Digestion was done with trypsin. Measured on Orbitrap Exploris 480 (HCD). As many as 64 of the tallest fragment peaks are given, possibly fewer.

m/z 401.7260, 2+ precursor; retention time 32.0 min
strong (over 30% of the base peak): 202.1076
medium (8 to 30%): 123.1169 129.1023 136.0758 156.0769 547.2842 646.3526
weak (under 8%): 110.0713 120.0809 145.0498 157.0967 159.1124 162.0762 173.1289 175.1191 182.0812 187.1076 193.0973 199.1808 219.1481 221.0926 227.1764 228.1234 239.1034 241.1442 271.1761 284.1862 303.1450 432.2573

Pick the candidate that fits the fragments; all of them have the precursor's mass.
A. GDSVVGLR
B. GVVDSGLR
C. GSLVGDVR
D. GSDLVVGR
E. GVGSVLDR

The answer is B, GVVDSGLR. Counting the matched b and y ions gives 1 for A, 5 for B, 1 for C, 1 for D and 3 for E.

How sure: 99%
Ions assigned:
129.1023 a2
157.0967 b2
175.1191 y1
271.1761 y2-NH3
432.2573 y4
547.2842 y5
646.3526 y6